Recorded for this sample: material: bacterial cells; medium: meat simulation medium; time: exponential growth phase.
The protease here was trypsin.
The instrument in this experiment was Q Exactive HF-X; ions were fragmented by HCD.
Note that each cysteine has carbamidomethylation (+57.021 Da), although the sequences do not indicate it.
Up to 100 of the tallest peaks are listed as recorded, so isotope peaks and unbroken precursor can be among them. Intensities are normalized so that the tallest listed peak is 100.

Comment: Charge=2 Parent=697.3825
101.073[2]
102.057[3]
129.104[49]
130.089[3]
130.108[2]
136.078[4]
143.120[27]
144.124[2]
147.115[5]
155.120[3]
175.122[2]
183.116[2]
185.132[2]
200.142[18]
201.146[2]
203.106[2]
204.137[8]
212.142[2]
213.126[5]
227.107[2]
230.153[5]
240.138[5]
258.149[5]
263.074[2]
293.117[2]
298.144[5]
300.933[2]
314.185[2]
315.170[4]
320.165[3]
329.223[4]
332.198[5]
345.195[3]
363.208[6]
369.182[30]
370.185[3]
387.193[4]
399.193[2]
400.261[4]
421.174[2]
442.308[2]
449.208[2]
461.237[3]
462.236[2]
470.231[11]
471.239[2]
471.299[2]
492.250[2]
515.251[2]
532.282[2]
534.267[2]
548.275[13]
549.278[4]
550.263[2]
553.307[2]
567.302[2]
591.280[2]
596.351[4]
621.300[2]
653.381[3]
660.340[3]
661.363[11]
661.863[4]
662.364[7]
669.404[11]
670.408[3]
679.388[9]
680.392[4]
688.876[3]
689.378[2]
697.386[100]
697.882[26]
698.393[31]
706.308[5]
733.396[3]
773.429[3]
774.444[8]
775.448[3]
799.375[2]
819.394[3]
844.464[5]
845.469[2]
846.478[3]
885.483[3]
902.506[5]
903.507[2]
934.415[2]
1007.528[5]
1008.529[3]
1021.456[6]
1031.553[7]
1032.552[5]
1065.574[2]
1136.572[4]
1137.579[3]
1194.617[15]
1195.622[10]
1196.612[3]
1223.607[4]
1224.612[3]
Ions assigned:
129.104: y1-H2O+
200.142: b2+
1194.617: y10+
548.275: y5+
661.363: y6+
1195.622: y10+ isotope
774.444: y7+
204.137: y2+
662.364: y6+ isotope
1031.553: y9+
363.208: b3+
902.506: y8+
332.198: y3+
1032.552: y9+ isotope
147.115: y1+
136.078: immonium Y
315.170: y3-NH3+
549.278: KYEQ internal
775.448: y7+ isotope
846.478: b7+
461.237: y4+
130.089: y1-NH3+
345.195: b3-H2O+
885.483: y8-NH3+
102.057: immonium E
733.396: b6+
314.185: y3-H2O+
130.108: y1-H2O+ isotope
421.174: YEQ internal
903.507: y8+ isotope
492.250: b4+
183.116: b2-NH3+
101.073: immonium Q
534.267: YEQL internal
201.146: b2+ isotope
Interpretation: AKYEQLLSEQGK
Chance of being right: 99%
PTMs: none; Chemical formula: C61H100N16O21; Intensity explained: 35%; Bonds covered: 10 of 11; Protein: tRNA dimethylallyltransferase (miaA, A0A2X0QGZ7)